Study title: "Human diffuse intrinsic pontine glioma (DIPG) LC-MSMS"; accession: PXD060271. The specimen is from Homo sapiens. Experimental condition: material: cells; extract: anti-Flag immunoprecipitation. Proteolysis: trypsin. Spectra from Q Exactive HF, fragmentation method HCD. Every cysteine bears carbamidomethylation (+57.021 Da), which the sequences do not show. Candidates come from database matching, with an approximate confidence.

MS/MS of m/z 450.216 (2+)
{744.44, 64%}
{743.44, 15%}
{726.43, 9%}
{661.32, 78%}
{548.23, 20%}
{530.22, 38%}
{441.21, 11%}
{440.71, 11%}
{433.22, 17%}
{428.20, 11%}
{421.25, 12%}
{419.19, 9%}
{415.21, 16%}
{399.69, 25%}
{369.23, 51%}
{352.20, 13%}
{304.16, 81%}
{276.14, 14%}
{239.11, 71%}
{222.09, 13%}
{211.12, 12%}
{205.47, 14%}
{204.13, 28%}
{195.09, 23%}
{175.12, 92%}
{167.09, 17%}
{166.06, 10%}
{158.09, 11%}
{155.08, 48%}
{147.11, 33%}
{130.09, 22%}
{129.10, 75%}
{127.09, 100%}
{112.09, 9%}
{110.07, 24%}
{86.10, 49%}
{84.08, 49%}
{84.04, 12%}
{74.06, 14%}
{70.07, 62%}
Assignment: THLEDER (99%)
PTMs: none | Molecular formula: C36H58N12O15 | Calculated monoisotopic mass: 898.4145 Da | Intensity explained: 44% | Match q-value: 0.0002 | Protein match: RecQ-like DNA helicase BLM (BLM, P54132) | Neutral mass: 898.417 Da | Residues whose order the peaks leave open: none
Peaks accounted for: y1 = 175.12, y2 = 304.16, y3 = 419.19, y4 = 548.23, y5 = 661.32, y6²⁺ = 399.69, b2 = 239.11, b3 = 352.20, y1-NH3 = 158.09, y4-H2O = 530.22, a1 = 74.06, a2 = 211.12, precursor-H2O²⁺ = 441.21, imm. E-H2O = 84.04, imm. L/I = 86.10, imm. H = 110.07, imm. R-NH3 = 112.09